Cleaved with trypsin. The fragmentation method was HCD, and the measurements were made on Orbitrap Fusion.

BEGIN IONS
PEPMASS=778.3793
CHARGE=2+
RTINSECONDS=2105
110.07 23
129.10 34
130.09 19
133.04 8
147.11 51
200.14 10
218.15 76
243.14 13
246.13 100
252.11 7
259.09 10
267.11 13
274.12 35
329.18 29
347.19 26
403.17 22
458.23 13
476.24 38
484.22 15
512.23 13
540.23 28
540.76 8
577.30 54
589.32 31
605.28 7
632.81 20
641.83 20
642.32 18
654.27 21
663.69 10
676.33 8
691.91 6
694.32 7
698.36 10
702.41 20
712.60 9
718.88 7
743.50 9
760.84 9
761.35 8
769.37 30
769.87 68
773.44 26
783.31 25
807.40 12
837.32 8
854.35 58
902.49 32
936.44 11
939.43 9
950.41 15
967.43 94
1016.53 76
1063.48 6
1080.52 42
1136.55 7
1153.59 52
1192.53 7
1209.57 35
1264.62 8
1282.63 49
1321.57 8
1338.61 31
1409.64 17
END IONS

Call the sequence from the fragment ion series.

Neutral precursor mass: 1554.744 Da, from m/z 778.3793 at charge 2+.

y ladder, read from the C-terminal end, beginning with water plus a proton (19.018):
y1 147.11: +128.09 = K
y2 218.15: +71.04 = A
y3 347.19: +129.04 = E
y4 476.24: +129.05 = E
y5 589.32: +113.08 = L/I
y6 702.41: +113.09 = L/I
y7 773.44: +71.03 = A
y8 902.49: +129.05 = E
y9 1016.53: +114.04 = N
y10 1153.59: +137.06 = H
y11 1282.63: +129.04 = E
Spacing between the final y ion and MH+: 273.12 = maybe C(+57.02) + L/I, or S + W; order not shown

Here is the b series, read from the N-terminus and starting from a proton (1.007):
b2 274.12: +273.11 = maybe C(+57.02) + L/I, or S + W; order not shown
b3 403.17: +129.05 = E
b4 540.23: +137.06 = H
b5 654.27: +114.04 = N
b6 783.31: +129.04 = E
b7 854.35: +71.04 = A
b8 967.43: +113.08 = L/I
b9 1080.52: +113.09 = L/I
b10 1209.57: +129.05 = E
b11 1338.61: +129.04 = E
b12 1409.64: +71.03 = A
Delta (MH+ - H2O - last b): 128.10 = K

Combined: {273.11}EHNEALLEEAK. These steps give only the mass of each gap. Mass does not tell L from I, so L stands for either.

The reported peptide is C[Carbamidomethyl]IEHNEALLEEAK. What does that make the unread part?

- C[Carbamidomethyl]I: calculated 273.115, observed 273.11
The whole peptide comes to 1554.735 Da, against 1554.744 measured.

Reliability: near certain, 99%
Assignments: H immonium = 110.07; y1-H2O = 129.10; y1-NH3 = 130.09; a1 = 133.04; y1 = 147.11; y2-H2O = 200.14; y2 = 218.15; int. IE = 243.14; a2 = 246.13; int. HN = 252.11; int. EE = 259.09; int. EH = 267.11; b2 = 274.12; y3-H2O = 329.18; y3 = 347.19; b3 = 403.17; y4-H2O = 458.23; y4 = 476.24; b8++ = 484.22; a4 = 512.23; b4 = 540.23; b9++ = 540.76; y10++ = 577.30; y5 = 589.32; b10++ = 605.28; y11-H2O++ = 632.81; b5 = 654.27; y12++ = 698.36; y6 = 702.41; p-H2O++ = 769.37; p-NH3++ = 769.87; y7 = 773.44; b6 = 783.31; b7-NH3 = 837.32; b7 = 854.35; y8 = 902.49; b8-NH3 = 950.41; b8 = 967.43; y9 = 1016.53; b9-NH3 = 1063.48; b9 = 1080.52; y10 = 1153.59; b10-NH3 = 1192.53; b10 = 1209.57; y11-H2O = 1264.62; y11 = 1282.63; b11-NH3 = 1321.57; b11 = 1338.61; b12 = 1409.64